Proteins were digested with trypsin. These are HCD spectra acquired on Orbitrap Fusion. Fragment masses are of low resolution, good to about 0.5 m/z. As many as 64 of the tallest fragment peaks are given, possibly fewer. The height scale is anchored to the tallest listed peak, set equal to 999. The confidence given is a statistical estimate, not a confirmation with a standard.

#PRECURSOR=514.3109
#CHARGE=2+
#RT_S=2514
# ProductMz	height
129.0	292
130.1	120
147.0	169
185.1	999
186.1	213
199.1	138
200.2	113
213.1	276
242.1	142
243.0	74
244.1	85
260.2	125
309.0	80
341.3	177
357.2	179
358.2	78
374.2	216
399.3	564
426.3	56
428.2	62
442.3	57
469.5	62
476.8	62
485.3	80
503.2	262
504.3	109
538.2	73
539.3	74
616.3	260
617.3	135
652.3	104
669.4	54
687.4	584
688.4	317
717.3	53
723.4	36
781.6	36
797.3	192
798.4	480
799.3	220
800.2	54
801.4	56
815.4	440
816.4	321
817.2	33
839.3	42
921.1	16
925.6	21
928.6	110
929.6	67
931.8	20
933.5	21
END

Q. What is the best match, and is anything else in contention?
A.
  VLQALENLK: 0.99

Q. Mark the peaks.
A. y1-H2O (129.0), y1 (147.0), a2 (185.1), b2 (213.1), y2-H2O (242.1), y2 (260.2), b3 (341.3), y3-NH3 (357.2), y3 (374.2), y7-H2O++ (399.3), y4-H2O (485.3), y4 (503.2), y4 iso1 (504.3), y5 (616.3), y5 iso1 (617.3), y6-H2O (669.4), y6 (687.4), y6 iso1 (688.4), y7-H2O (797.3), y7-NH3 (798.4), y7-NH3 iso1 (799.3), y7 (815.4), y8 (928.6), y8 iso1 (929.6)

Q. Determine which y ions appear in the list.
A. y1, y2, y3, y4, y5, y6, y7 and y8.